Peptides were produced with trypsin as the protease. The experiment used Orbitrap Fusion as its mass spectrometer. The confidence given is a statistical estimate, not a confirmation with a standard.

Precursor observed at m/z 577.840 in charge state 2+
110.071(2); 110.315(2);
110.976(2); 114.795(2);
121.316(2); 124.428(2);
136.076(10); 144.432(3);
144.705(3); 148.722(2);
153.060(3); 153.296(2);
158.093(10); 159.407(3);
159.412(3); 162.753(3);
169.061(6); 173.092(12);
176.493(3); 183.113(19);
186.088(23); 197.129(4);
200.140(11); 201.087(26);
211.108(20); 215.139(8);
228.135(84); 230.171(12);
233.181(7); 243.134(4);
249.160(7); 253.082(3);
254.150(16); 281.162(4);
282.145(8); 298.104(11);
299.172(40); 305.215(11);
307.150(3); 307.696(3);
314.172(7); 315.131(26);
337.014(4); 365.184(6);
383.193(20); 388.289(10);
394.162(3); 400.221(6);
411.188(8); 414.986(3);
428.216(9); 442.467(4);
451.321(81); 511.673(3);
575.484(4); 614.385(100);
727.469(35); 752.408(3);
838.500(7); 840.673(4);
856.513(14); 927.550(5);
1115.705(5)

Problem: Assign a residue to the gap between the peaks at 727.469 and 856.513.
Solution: A gap of 129.044 fits glutamate (E), residue mass 129.043.

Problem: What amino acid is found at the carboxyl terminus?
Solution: Lysine (K)

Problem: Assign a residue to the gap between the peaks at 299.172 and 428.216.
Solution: The gap is 129.044, which matches glutamate (E), residue mass 129.043.

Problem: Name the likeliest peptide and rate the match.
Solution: LNAELYK(+304.21)
Confidence in the match: 98%

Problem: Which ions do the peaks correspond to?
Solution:
451.321 → y1 +K(+304.21)
614.385 → y2 +Y
727.469 → y3 +L
856.513 → y4 +E
927.550 → y5 +A
228.135 → b2 +LN
299.172 → b3 +A
428.216 → b4 +E
838.500 → y4-18
211.108 → b2-17
281.162 → b3-18
282.145 → b3-17
411.188 → b4-17
200.140 → a2
400.221 → a4
158.093 → internal NA-28
173.092 → internal AE-28
186.088 → internal NA
201.087 → internal AE
215.139 → internal EL-28
243.134 → internal EL
314.172 → internal AEL
315.131 → internal NAE
136.076 → immonium Y
305.215 → cleaved tag